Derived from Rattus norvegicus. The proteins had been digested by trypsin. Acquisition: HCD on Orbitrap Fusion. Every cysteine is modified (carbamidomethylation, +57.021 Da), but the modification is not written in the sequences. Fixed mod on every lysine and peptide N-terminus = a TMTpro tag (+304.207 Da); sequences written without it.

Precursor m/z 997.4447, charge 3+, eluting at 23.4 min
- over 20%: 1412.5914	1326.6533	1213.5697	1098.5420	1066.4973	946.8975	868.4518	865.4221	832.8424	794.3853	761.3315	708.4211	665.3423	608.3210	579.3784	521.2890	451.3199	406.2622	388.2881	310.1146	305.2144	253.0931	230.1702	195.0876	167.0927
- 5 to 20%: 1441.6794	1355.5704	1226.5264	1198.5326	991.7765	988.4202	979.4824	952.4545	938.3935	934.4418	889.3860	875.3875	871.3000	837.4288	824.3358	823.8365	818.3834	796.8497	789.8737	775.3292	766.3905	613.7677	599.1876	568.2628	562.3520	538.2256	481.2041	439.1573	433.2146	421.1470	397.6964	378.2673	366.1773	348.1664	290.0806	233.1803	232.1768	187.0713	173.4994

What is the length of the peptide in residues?
21 residues.

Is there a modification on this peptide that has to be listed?
None to report.

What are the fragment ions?
451.32 -> y1 +K, 579.38 -> y2 +Q, 708.42 -> y3 +E, 868.45 -> y4 +C, 1098.54 -> y6 +TE, 1213.57 -> y7 +D, 1326.65 -> y8 +L, 1441.68 -> y9 +D, 789.87 -> y10^2+ +H, 818.38 -> y11^2+ +G, 406.26 -> b1 +T, 521.29 -> b2 +D, 608.32 -> b3 +S, 665.34 -> b4 +G, 794.39 -> b5 +E, 865.42 -> b6 +A, 952.45 -> b7 +S, 1066.50 -> b8 +N, 1226.53 -> b9 +C, 1355.57 -> b10 +E, 1412.59 -> b11 +G, 775.33 -> b12^2+ +H, 832.84 -> b13^2+ +D, 889.39 -> b14^2+ +L, 946.90 -> b15^2+ +D, 562.35 -> y2-17, 979.48 -> y5-18, 934.44 -> b7-18, 823.84 -> b13-18^2+, 824.34 -> b13-17^2+, 938.39 -> b15-17^2+, 988.42 -> b16-18^2+, 378.27 -> a1, 766.39 -> a5, 837.43 -> a6, 1198.53 -> a9, 991.78 -> precursor-17^3+, 167.09 -> GH-28 internal, 187.07 -> GE internal, 195.09 -> GH internal, 253.09 -> HD internal, 290.08 -> CE internal, 310.11 -> GHD internal, 366.18 -> HDL internal, 439.16 -> EGHD internal, 481.20 -> HDLD internal, 305.21 -> tag ion

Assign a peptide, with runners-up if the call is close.
1) TDSGEASNCEGHDLDTECEQK 99%